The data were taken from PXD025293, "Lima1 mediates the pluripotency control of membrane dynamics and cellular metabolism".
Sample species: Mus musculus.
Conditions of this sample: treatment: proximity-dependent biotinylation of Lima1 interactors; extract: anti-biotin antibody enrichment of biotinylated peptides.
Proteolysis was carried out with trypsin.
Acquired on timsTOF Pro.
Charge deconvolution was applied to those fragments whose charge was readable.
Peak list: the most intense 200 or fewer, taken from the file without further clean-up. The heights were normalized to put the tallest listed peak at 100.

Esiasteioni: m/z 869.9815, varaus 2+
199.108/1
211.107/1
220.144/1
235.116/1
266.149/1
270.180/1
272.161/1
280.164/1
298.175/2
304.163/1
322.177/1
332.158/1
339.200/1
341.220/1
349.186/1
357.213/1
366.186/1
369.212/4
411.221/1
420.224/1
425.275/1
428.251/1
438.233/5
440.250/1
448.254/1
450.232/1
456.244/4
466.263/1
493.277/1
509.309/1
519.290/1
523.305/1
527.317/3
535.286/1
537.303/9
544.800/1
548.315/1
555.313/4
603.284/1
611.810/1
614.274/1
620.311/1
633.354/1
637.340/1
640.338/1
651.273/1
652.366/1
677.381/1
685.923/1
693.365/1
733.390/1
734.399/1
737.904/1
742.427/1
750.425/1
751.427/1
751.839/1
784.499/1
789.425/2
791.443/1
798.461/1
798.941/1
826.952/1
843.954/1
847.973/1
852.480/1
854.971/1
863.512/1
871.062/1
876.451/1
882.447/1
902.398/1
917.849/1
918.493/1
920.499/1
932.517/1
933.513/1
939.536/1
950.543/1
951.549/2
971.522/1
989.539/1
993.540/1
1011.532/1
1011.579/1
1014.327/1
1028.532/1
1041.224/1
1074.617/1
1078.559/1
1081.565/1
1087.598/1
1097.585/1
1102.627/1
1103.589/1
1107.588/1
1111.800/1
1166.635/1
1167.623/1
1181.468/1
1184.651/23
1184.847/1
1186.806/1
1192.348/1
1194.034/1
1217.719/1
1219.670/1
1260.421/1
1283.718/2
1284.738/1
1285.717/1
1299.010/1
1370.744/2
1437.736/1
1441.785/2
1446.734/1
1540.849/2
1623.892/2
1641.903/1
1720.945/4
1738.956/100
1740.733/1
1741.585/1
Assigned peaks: y5 = 637.34; y6 = 750.43; y7 = 863.51; y8 = 950.54; y9 = 1087.60; y10 = 1184.65; y11 = 1283.72; y12 = 1370.74; y13 = 1441.79; y14 = 1540.85; y15 = 1641.90; b2 = 199.11; b3 = 298.18; b4 = 369.21; b5 = 456.24; b6 = 555.31; b7 = 652.37; b8 = 789.43; b9 = 876.45; b10 = 989.54; b11 = 1102.63; y5-NH3 = 620.31; y6-NH3 = 733.39; y8-NH3 = 933.51; y10-H2O = 1166.64; y10-NH3 = 1167.62; y11-H2O++ = 633.35; y15-H2O = 1623.89; b3-H2O = 280.16; b5-H2O = 438.23; b6-H2O = 537.30; b10-H2O = 971.52; a3 = 270.18; a4 = 341.22; a5 = 428.25; a6 = 527.32; p = 1738.96; internal-TVA = 272.16; internal-GYK = 349.19; internal-VASV = 357.21; internal-PHSII = 548.32; y8 isotope = 951.55
Proposed sequence: PTVASVPHSIINGYKR (good, 90%)
Chemical formula: C78H127N23O22 | Monoisotopic mass: 1737.9526 Da | Intensity explained: 86%